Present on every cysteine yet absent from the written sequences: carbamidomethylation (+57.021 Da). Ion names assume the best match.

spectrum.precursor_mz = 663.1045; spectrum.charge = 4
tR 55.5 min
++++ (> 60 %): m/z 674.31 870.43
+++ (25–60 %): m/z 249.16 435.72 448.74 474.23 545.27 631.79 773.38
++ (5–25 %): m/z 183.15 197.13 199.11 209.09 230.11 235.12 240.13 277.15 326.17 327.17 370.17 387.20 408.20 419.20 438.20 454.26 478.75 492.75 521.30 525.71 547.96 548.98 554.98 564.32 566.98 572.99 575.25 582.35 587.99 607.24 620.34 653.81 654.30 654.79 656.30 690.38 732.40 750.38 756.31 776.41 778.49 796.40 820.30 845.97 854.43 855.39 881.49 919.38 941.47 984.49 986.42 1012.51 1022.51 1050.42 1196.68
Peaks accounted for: y3 +PDR (387.20), y4 +S (474.23), y5 +A (545.27), y6 +E (674.31), y7 +V (773.38), y8 +P (870.43), y8^2 (435.72), y9 +A (941.47), y10 +A (1012.51), y3-17 (370.17), y6-18 (656.30), b2-18 (209.09), b4-18 (438.20), b7-18 (750.38), b9-18 (984.49), b9-18^2 (492.75), b16-18^2 (845.97), b17-18^2 (881.49), a2 (199.11), internal PV (197.13), internal TQ (230.11), internal PH (235.12), internal AAP (240.13), internal PVE (326.17), internal PTQ (327.17), internal PSPH (419.20), internal PLTAA (454.26)
Proposed sequence: EPTQKPSPHPVKPLTAAPVEASPDR (90%)
Modified residues: none
Monoisotopic mass: 2648.3922 Da
Explained intensity: 57%
Backbone bonds with an ion: 8 of 24
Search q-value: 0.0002
Protein match: Rab11 family-interacting protein 5 (Rab11fip5, Q8R361)
Position in protein: 509-533
Residues the ladder does not order: E1-T15, P23-R25

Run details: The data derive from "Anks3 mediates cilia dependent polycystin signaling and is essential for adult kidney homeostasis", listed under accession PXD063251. Sample origin: Mus musculus. Sample conditions: strain: Pkd1 flox/flox; Pax8rtTA; TetOCre; material: primary kidney cell culture; extract: anti-Anks3 immunoprecipitate, 75 kDa gel band. Enzymatic digestion was performed using trypsin. The mass spectrometer used for acquisition was Q Exactive Plus.